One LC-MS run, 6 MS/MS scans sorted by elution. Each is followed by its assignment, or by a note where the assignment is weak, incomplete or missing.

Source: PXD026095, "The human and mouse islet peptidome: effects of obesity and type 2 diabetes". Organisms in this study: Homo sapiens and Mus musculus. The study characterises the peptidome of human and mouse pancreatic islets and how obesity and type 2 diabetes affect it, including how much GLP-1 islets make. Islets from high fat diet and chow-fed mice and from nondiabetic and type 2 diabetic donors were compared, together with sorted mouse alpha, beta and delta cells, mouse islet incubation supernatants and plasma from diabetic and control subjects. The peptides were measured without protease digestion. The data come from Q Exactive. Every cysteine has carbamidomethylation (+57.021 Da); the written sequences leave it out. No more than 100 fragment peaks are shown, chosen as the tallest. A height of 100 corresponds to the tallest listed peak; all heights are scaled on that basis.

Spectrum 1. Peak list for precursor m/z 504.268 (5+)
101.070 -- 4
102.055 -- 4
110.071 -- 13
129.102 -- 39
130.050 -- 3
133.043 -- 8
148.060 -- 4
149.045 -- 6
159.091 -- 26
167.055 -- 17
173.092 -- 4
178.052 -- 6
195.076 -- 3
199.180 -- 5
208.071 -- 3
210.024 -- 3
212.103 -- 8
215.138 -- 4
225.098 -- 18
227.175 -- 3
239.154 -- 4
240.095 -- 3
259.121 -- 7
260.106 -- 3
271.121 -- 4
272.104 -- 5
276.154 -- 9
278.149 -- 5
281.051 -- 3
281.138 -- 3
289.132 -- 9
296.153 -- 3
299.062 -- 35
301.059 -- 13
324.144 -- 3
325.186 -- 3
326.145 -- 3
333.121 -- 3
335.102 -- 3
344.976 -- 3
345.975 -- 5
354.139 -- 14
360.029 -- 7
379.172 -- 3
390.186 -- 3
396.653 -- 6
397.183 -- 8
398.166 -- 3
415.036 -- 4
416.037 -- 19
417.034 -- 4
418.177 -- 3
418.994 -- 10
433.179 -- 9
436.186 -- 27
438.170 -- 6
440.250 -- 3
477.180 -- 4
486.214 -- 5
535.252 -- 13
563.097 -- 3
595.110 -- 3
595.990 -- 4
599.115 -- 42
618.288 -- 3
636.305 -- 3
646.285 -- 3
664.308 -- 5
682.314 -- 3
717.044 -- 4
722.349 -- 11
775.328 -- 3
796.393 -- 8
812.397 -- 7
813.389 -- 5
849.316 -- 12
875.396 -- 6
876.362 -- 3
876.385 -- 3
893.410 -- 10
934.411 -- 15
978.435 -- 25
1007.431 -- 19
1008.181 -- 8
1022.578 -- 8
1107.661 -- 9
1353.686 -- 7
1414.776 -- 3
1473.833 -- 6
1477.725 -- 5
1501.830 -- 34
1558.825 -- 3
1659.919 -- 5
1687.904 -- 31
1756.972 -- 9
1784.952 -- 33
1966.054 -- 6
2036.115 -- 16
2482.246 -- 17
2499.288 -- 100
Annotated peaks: b12 = 1501.830, b14 = 1784.952, b13 = 1687.904, y3 = 436.186, imm(W) = 159.091, b2 = 225.098, b3 = 354.139, imm(H) = 110.071, y4 = 535.252, a14 = 1756.972, y2 = 276.154, imm(C(cam)) = 133.043, b8 = 1022.578, y13-17^2 = 796.393, y7-18 = 812.397, y4-18^2 = 259.121, a12 = 1473.833, b16-17 = 1966.054, y12-18 = 1477.725, y7-17 = 813.389, a13 = 1659.919, imm(Q) = 101.070, y1 = 148.060, imm(E) = 102.055, y1-18 = 130.050, y5 = 636.305, y5-18 = 618.288, a3 = 326.145, y3-18 = 418.177
Ranking: {"SHEWKKLILTQHWPPTVCKE": "confident"}
Modified residues: only the fixed ones
Calculated mass: 2516.2998 Da
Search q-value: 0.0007

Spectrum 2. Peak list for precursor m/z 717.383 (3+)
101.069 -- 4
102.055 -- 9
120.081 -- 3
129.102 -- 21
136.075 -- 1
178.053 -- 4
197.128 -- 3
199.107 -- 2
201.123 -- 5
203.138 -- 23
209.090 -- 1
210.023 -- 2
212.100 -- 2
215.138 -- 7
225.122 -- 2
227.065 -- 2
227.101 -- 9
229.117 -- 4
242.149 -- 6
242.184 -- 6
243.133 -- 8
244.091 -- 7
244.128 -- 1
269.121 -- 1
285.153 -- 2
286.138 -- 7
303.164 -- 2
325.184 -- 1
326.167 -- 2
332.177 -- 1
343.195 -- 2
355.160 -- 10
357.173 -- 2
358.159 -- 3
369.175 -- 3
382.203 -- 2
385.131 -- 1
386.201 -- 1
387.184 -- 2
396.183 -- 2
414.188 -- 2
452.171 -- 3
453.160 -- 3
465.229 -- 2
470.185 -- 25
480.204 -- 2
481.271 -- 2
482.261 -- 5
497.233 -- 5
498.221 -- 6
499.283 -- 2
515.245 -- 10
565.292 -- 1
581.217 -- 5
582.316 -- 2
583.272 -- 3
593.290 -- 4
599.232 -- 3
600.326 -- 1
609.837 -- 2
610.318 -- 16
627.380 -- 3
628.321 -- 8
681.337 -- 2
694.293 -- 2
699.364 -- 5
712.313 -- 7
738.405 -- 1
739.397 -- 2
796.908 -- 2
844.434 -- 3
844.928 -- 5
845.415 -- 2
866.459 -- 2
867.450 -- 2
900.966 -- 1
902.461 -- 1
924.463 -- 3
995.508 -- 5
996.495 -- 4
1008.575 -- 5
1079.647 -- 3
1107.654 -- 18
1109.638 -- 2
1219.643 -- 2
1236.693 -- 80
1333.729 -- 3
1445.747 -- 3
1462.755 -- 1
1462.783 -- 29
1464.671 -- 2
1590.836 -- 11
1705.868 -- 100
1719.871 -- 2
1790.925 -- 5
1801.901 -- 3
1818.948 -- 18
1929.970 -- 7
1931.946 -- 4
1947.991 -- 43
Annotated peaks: b16 = 1705.868, b12 = 1236.693, b18 = 1947.991, b14 = 1462.783, internal PEQD = 470.185, y2 = 203.138, b11 = 1107.654, b17 = 1818.948, internal PNGLVE = 610.318, b15 = 1590.836, internal PEQ = 355.160, imm(E) = 102.055, internal EP = 227.101, internal LE = 243.133, internal PEQDLE = 712.313, b18-18 = 1929.970, internal QD = 244.091, internal LE-28 = 215.138, b2 = 242.184, b10 = 1008.575, internal VE-28 = 201.123, b16-17^2 = 844.928, b5-17 = 482.261, internal VE = 229.117, imm(Q) = 101.069, b13 = 1333.729, b17-17 = 1801.901, b14-17 = 1445.747, b6 = 627.380, internal DLE = 358.159, internal PEQDL = 583.272, a11 = 1079.647, b16-18^2 = 844.434, internal LE-18 = 225.122, internal EP-28 = 199.107, internal QDL = 357.173, internal PN = 212.100, internal VEP = 326.167, b12-17 = 1219.643, b5 = 499.283, b5-18 = 481.271, internal PNGL = 382.203, b12-18^2 = 609.837, internal NGL = 285.153, internal EP-18 = 209.090, internal KAGE = 386.201, b17-18^2 = 900.966, internal PNG = 269.121, y3 = 332.177
Ranking: {"LKAGEKPNGLVEPEQDLELA": "confident"}
Modified residues: none
Calculated mass: 2149.1267 Da
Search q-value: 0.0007
Protein: Secretogranin-2 (Scg2, Q03517)
Protein's organism: Mus musculus

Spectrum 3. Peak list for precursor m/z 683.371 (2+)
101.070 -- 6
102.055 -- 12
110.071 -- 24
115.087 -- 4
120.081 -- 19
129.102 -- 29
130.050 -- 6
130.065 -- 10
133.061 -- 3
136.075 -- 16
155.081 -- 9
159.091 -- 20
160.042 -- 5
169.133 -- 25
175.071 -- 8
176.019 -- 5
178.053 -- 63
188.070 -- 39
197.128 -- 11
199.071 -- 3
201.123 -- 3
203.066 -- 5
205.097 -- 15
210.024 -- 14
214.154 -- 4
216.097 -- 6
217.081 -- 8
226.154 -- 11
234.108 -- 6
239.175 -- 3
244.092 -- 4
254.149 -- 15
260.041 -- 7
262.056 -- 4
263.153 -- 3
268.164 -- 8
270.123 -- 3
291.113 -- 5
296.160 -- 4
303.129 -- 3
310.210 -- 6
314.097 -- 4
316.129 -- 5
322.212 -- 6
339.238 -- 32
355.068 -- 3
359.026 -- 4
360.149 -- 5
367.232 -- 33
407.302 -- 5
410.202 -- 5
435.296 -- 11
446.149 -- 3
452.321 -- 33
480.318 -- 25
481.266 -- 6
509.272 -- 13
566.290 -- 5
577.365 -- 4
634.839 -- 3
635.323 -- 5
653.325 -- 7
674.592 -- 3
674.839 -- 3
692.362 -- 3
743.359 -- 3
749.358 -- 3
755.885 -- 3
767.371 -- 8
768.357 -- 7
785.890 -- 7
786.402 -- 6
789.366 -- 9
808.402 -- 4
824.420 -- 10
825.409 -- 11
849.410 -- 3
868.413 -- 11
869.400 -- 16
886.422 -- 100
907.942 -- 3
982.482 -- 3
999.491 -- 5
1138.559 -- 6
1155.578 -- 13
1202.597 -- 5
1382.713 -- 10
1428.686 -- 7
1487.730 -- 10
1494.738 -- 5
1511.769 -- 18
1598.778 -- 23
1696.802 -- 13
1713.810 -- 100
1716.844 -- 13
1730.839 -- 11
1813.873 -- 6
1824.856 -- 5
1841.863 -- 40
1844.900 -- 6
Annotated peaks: y9 = 886.422, a5 = 452.321, b4 = 367.232, a4 = 339.238, b5 = 480.318, y9-17 = 869.400, internal GPV = 254.149, internal PPTNV = 509.272, y1-18 = 102.055, y9-18 = 868.413, y8 = 789.366, b3 = 268.164, y2-17 = 217.081, internal PVL = 310.210, y2-18 = 216.097, y2 = 234.108, internal PPTNVG = 566.290, internal PPTN = 410.202, y10 = 999.491, y4-18 = 360.149, internal PPT = 296.160, b6 = 577.365, y10-17 = 982.482, y3-18 = 303.129
Ranking: {"LGPVLPPTNVGSNT": "fairly confident"}
Modified residues: none
Calculated mass: 1364.7300 Da
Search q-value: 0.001
Protein: Islet amyloid polypeptide (Iapp, P12968)
Protein's organism: Mus musculus

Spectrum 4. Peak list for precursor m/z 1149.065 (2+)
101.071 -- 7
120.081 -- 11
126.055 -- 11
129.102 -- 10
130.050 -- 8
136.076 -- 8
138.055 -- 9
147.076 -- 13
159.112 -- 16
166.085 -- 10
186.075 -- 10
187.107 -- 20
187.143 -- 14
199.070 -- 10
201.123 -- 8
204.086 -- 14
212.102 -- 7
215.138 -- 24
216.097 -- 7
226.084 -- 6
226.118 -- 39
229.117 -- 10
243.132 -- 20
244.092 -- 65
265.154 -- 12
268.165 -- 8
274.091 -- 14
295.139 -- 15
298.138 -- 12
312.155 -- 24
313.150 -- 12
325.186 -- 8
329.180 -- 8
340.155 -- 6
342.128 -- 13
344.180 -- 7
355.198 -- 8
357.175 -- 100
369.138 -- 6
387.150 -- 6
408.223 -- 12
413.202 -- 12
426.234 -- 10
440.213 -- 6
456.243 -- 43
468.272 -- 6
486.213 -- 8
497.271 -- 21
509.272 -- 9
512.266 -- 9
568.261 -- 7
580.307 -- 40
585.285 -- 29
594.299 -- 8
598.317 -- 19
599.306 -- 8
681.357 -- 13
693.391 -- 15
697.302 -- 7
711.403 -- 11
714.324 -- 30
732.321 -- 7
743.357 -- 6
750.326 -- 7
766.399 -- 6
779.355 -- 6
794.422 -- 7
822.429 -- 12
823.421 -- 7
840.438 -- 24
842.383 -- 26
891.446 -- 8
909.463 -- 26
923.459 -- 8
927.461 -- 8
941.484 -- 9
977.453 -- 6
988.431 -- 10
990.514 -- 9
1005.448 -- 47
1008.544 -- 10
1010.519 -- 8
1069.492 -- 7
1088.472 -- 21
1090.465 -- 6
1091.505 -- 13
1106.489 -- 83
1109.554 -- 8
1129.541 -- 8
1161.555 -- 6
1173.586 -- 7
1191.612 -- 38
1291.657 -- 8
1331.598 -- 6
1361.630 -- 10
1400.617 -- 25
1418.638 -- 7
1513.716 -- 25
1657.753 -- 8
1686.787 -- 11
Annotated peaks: b3 = 357.175, b9 = 1106.489, b2 = 244.092, b8 = 1005.448, b4 = 456.243, internal PQ = 226.118, y11 = 1191.612, b6 = 714.324, b5 = 585.285, b7 = 842.383, b12-18 = 1400.617, b13-18 = 1513.716, internal TL = 215.138, internal PQSLA = 497.271, internal EI = 243.132, internal SV = 187.107, internal PQSLAT = 598.317, internal SV-28 = 159.112, internal PQS-18 = 295.139, internal TL-28 = 187.143, y2 = 265.154, internal PQS = 313.150, imm(F) = 120.081, b15-17 = 1686.787, internal PQSL = 426.234, y1 = 166.085, b8-17 = 988.431, internal VE = 229.117, imm(Y) = 136.076, internal VEEQ = 486.213, a3 = 329.180, internal SL = 201.123, a2 = 216.097, b6-17 = 697.302, imm(Q) = 101.071, b12 = 1418.638, internal TLE = 344.180, b5-17 = 568.261, a8 = 977.453, b11 = 1331.598, b2-18 = 226.084, internal EEQ-18 = 369.138, internal EEQ = 387.150, y7 = 766.399
Ranking: {"NEIVEEQYTPQSLATLESVF": "confident"}
Modified residues: none
Calculated mass: 2296.1111 Da
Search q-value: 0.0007

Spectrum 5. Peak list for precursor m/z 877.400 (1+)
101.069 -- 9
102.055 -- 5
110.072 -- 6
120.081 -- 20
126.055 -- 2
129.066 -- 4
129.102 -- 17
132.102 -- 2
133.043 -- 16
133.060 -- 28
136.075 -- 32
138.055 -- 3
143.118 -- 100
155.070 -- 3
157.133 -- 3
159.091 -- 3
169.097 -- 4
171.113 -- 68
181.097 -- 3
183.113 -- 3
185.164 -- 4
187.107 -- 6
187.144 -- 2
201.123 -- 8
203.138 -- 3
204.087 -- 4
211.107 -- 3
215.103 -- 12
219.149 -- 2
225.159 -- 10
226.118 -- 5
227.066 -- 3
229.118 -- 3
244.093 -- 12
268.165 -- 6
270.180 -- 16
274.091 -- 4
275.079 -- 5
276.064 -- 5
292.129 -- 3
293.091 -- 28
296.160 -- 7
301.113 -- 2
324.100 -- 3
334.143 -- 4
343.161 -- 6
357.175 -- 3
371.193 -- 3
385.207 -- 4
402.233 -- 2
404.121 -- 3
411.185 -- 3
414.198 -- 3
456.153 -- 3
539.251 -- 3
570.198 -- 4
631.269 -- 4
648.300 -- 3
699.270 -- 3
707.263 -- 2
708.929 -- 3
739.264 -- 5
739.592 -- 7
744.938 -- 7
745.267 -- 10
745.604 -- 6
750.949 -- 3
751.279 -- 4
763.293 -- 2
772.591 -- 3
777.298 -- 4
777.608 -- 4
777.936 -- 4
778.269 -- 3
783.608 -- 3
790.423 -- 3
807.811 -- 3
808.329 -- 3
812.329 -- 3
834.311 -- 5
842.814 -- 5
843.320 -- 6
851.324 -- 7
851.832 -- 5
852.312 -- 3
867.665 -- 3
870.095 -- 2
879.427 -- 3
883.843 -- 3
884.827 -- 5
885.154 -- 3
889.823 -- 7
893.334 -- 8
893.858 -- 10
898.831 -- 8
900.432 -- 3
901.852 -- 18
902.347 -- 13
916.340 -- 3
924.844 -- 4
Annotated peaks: a2 = 143.118, b2 = 171.113, y2 = 133.060
Ranking: {"LGSGSGAGGTGG": "tentative", "SLPSTVCN": "doubtful"}
Different peptides fit this precursor.

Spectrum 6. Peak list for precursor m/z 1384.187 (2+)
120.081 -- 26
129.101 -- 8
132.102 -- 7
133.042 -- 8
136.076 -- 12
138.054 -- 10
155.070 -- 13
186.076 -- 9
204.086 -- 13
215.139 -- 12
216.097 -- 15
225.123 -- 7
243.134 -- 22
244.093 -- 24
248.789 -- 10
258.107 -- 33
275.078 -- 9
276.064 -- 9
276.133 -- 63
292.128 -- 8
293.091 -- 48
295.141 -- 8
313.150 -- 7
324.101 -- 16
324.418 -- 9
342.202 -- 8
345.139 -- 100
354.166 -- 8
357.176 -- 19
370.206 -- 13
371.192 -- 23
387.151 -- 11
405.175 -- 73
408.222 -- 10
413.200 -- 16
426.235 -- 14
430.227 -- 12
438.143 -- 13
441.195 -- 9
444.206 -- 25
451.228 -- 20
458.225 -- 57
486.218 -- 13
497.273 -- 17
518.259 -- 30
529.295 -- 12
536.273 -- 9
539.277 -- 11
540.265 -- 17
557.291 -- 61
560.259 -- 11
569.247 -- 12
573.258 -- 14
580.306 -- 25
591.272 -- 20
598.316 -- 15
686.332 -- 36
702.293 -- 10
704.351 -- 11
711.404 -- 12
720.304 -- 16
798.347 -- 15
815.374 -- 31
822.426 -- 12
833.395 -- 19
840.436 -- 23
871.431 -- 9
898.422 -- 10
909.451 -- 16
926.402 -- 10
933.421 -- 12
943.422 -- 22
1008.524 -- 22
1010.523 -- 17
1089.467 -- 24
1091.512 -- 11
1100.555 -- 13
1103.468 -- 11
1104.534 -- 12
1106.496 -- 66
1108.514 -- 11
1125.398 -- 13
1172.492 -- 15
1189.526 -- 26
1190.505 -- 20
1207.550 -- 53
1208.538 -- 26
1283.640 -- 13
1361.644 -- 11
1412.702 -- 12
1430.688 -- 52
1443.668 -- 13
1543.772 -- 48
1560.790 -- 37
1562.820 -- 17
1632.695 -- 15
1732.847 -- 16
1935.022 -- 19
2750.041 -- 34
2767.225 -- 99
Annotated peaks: b3 = 345.139, internal FQE = 405.175, b9 = 1106.496, b5 = 557.291, b4 = 458.225, b10 = 1207.550, b6 = 686.332, b7 = 815.374, y4-17 = 518.259, b10-18 = 1189.526, imm(F) = 120.081, b9-17 = 1089.467, y3-17 = 371.192, y7-17 = 833.395, internal NEI = 357.176, internal PQSLA = 497.273, b5-17 = 540.265, internal PQSLAT = 598.316, b7-17 = 798.347, b2 = 216.097, internal PQSL = 426.235, internal VEEQ = 486.218, y3-18 = 370.206, a4 = 430.227, imm(Y) = 136.076, a5 = 529.295, internal EEQ = 387.151, b5-18 = 539.277, b8-17 = 926.402, b4-17 = 441.195, internal EIV = 342.202, internal PQS-18 = 295.141, internal PQS = 313.150
Ranking: {"TNEIVEEQYTPQSLATLESVFQEL-[Amidated]": "fairly confident"}
Modified residues: amidation on the C-terminus
Calculated mass: 2766.3600 Da
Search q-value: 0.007